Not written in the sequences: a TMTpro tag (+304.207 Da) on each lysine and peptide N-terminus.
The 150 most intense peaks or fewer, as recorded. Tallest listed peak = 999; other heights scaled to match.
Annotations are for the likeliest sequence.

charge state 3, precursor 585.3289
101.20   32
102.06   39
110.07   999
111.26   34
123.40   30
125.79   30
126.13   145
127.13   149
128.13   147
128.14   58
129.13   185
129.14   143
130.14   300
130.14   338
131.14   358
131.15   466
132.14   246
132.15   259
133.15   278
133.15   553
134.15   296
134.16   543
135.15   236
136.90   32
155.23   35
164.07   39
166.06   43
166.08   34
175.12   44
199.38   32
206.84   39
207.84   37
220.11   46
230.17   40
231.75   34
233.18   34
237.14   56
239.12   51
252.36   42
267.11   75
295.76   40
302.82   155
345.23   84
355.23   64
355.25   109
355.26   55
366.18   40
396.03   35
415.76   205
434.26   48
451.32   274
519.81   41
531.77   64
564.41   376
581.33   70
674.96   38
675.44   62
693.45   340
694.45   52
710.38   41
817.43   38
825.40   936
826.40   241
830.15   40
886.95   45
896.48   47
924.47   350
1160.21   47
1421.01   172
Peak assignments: 451.32 y1, 564.41 y2, 693.45 y3, 415.76 y4^2, 434.26 b1, 581.33 b2, 710.38 b3, 825.40 b4, 924.47 b5, 675.44 y3-18, 896.48 a5, 237.14 internal VH, 239.12 internal HE-28, 267.11 internal HE, 366.18 internal VHE, 102.06 immonium E, 110.07 immonium H, 126.13 reporter ion, 127.13 reporter ion, 128.13 reporter ion, 128.14 reporter ion, 129.13 reporter ion, 129.14 reporter ion, 130.14 reporter ion, 130.14 reporter ion, 131.14 reporter ion, 131.15 reporter ion, 132.14 reporter ion, 132.15 reporter ion, 133.15 reporter ion, 133.15 reporter ion, 134.15 reporter ion, 134.16 reporter ion, 135.15 reporter ion, 694.45 y3 13C, 826.40 b4 13C
Ranking:
- EFEDVHELK - 0.99
Mods: only the fixed ones | Precursor error: +6.0 ppm | Matched intensity: 84% | Bond coverage: 8 of 8 | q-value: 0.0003 | Residues whose order the peaks leave open: none

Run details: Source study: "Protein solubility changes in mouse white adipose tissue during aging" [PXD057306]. Organism(s): Mus musculus. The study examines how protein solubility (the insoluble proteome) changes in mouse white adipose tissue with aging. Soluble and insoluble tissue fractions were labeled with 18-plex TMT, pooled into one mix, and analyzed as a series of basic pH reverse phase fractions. Sample details: run type: fraction series; material: white adipose tissue; fraction: basic pH reverse phase fraction 19. The protease here was trypsin. Peptides were fragmented with HCD and the spectra were recorded on Q Exactive HF.